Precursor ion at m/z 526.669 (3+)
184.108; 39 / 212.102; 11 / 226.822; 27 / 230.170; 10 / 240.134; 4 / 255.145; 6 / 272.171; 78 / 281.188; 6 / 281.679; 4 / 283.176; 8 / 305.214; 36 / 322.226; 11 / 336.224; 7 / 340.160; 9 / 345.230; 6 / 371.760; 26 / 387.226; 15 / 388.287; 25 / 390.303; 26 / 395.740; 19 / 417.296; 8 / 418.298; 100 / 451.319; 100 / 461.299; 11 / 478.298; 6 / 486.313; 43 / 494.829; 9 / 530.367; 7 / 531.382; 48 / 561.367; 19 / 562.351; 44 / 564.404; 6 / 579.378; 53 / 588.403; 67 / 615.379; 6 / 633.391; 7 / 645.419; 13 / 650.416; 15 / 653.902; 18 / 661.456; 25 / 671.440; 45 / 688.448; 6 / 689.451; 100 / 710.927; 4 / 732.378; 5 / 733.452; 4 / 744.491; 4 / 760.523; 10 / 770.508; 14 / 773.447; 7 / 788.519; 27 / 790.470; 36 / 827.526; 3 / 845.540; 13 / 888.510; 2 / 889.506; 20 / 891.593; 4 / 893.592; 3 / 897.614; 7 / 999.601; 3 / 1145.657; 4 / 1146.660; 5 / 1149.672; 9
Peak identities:
| m/z | ion |
|---|---|
| 451.319 | y1 |
| 579.378 | y2 |
| 650.416 | y3 |
| 733.452 | y4 |
| 790.470 | y5 |
| 395.740 | y5 2+ |
| 418.298 | b1 |
| 531.382 | b2 |
| 588.403 | b3 |
| 689.451 | b4 |
| 788.519 | b5 |
| 845.540 | b6 |
| 561.367 | y2-H2O |
| 562.351 | y2-NH3 |
| 281.679 | y2-NH3 2+ |
| 633.391 | y3-NH3 |
| 773.447 | y5-NH3 |
| 387.226 | y5-NH3 2+ |
| 671.440 | b4-H2O |
| 770.508 | b5-H2O |
| 827.526 | b6-H2O |
| 390.303 | a1 |
| 661.456 | a4 |
| 760.523 | a5 |
| 212.102 | internal-GT[Dehydrated]A |
| 240.134 | internal-VGT[Dehydrated] |
| 340.160 | internal-GT[Dehydrated]AQ |
| 305.214 | intact tag |
Proposed peptide: [TMTpro]-LIGTVGT[Dehydrated]AQK[TMTpro]
Confidence: good
Lower-ranked matches: -
Elemental formula: C59[13C]14H126N14[15N]4O19; Calculated mass: 1576.9798 Da; Matched intensity: 66%; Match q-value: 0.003; Order not shown by the fragments: none

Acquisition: Proteins were subjected to digestion with trypsin. The experiment used Orbitrap Fusion Lumos as its mass spectrometer.